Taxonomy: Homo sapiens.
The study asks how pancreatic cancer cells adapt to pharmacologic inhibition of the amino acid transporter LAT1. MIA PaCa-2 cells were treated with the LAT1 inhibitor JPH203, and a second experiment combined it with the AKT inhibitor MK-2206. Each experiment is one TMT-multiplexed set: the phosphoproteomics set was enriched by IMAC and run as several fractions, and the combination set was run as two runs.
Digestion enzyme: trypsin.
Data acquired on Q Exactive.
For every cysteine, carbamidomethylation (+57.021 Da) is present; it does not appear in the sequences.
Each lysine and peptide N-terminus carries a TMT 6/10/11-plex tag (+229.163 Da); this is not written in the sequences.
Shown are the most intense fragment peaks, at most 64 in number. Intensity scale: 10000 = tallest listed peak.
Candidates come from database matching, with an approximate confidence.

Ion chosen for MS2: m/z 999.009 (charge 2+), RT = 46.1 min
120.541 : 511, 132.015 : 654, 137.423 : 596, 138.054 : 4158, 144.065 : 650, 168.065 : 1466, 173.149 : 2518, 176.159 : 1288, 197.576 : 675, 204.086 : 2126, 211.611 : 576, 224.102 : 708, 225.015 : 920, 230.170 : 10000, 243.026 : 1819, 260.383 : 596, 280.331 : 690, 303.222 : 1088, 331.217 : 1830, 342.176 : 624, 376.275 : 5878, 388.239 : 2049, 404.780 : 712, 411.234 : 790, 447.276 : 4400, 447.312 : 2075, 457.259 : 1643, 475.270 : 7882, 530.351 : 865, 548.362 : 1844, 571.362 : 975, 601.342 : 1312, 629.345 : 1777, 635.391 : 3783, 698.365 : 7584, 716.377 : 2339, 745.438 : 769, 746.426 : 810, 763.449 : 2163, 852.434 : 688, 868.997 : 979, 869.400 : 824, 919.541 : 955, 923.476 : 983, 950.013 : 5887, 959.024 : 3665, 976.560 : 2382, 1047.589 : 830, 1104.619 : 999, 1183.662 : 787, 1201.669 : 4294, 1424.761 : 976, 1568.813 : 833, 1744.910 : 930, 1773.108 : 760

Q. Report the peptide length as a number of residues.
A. It contains 17 residues.

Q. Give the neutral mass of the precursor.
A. Multiplying (m/z − 1.00728) by 2 gives a neutral mass of 1996.003 Da.

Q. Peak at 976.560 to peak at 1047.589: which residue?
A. The gap amounts to 71.029; the matching residue is alanine (A) at residue mass 71.037.

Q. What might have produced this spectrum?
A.
- TGSPGS[Phospho]PGAGGVQSTAK	almost certain, 99%

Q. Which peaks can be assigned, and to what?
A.
376.28: y1 +K
447.31: y2 +A
548.36: y3 +T
635.39: y4 +S
763.45: y5 +Q
919.54: y7 +GV
976.56: y8 +G
1047.59: y9 +A
1104.62: y10 +G
1201.67: y11 +P
601.34: y11++
331.22: b1 +T
388.24: b2 +G
475.27: b3 +S
629.35: b5 +PG
530.35: y3-H2O
745.44: y5-H2O
746.43: y5-NH3
1183.66: y11-H2O
1424.76: y14-H3PO4
1568.81: y16-H3PO4
457.26: b3-H2O
698.37: b6-H3PO4
852.43: b8-H3PO4
923.48: b9-H3PO4
303.22: a1
447.28: a3
950.01: p-H3PO4++
342.18: int GGVQ
230.17: whole tag